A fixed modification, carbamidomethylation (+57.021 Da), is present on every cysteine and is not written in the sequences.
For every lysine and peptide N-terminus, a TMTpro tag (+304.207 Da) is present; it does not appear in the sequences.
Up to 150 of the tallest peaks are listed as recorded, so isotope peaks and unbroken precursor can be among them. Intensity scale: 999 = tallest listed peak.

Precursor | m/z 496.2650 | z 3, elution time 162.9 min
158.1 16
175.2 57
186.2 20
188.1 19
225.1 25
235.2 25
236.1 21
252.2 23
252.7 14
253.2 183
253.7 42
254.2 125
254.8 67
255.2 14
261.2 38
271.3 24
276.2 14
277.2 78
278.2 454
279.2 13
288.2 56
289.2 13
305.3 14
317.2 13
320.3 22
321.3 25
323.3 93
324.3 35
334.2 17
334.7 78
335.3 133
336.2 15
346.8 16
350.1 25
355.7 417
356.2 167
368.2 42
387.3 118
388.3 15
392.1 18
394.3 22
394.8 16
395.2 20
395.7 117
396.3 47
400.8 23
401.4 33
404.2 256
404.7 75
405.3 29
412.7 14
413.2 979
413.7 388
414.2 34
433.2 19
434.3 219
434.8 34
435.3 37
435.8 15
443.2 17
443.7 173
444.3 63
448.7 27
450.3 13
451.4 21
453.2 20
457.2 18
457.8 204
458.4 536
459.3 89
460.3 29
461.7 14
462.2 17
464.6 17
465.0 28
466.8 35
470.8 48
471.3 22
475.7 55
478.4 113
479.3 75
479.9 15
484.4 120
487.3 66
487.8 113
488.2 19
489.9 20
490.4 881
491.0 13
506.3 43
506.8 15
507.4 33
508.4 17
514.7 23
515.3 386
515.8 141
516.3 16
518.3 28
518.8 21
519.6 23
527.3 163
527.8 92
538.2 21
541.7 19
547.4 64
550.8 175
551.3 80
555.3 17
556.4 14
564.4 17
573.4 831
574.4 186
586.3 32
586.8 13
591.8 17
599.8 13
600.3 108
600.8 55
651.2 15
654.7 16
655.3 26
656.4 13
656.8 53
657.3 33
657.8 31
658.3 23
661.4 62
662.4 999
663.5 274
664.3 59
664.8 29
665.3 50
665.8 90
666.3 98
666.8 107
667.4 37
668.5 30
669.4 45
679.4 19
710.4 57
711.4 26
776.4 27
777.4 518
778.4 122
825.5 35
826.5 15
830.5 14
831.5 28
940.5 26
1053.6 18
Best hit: EIDDHDAVLR [very strong, 99%]
Share of listed intensity explained: 62%; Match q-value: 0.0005
Annotation: 175.2 y1, 288.2 y2, 387.3 y3, 458.4 y4, 573.4 y5, 710.4 y6, 355.7 y6++, 825.5 y7, 413.2 y7++, 940.5 y8, 470.8 y8++, 527.3 y9++, 434.3 b1, 547.4 b2, 662.4 b3, 777.4 b4, 457.8 b5++, 515.3 b6++, 550.8 b7++, 600.3 b8++, 656.8 b9++, 271.3 y2-NH3, 278.2 y5-H2O++, 404.2 y7-H2O++, 490.4 precursor-H2O+++, 388.3 y3 isotope, 459.3 y4 isotope, 574.4 y5 isotope, 663.5 b3 isotope, 711.4 y6 isotope, 778.4 b4 isotope, 826.5 y7 isotope

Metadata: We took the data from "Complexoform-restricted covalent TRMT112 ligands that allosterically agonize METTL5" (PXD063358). The specimen is from Homo sapiens. Recorded for this sample: strain: Ramos; material: cells; extract: streptavidin enrichment of probe-labelled proteins (protein-directed ABPP); method: TMT multiplex, MS3, Orbitrap; multiplexed conditions: DMSO or competitors FWG-1A, FWG-1B, FWG-2A, FWG-2B (50 µM, 3 h) followed by alkyne probes FWG-3A, FWG-3B, FWG-4A, FWG-4B (10 µM, 1 h); fraction: 02. Peptides were produced with trypsin as the protease. Precursor fragmentation: CID. MS2 resolution: low (0.5 m/z tolerance).